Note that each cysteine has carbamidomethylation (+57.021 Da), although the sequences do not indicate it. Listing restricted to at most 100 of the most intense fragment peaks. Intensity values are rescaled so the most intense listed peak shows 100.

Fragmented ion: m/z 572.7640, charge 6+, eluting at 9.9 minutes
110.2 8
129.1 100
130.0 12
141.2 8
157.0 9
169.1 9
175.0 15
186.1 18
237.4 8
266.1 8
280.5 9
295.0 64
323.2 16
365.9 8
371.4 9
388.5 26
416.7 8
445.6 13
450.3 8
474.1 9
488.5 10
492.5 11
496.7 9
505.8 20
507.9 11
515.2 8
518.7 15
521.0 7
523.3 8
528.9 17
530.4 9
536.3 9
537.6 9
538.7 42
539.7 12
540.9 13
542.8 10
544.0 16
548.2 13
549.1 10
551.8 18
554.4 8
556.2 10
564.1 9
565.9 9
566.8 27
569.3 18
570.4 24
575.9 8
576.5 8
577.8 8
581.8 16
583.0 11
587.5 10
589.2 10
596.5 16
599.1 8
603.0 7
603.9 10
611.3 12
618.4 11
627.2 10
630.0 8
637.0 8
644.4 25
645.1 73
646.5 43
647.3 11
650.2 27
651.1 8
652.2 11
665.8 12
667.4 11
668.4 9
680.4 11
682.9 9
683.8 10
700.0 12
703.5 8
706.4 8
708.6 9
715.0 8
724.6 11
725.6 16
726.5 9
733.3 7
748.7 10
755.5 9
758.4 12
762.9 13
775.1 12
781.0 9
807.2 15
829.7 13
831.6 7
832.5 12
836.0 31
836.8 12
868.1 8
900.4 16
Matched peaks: 175.0 -> y1 +R | 589.2 -> y4 +ERE | 538.7 -> y8++ | 645.1 -> y10++ +PD | 646.5 -> y16+++ | 836.0 -> y21+++ | 868.1 -> y22+++ +P | 186.1 -> b2 +GK | 266.1 -> b3-NH3 | 295.0 -> b6++ or y4++ | 110.2 -> H immonium
ID: GKPPAHAGGGPPSQQQHHSASEPDWDADERER
Confidence in the match: 90%
Formula: C143H211N49O51; Monoisotopic mass: 3430.5424 Da; Source protein: Fl(2)d-associated complex component (Flacc, Q9VWN4); Position in protein: 561-592; Measured neutral mass: 3430.540 Da

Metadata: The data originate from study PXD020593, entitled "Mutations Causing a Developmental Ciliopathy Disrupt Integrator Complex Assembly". The study covers Drosophila melanogaster and Homo sapiens. Enzyme used for proteolysis: trypsin. Mass spectrometer: Orbitrap Fusion. Low-resolution MS/MS; allow 0.5 m/z on fragment masses.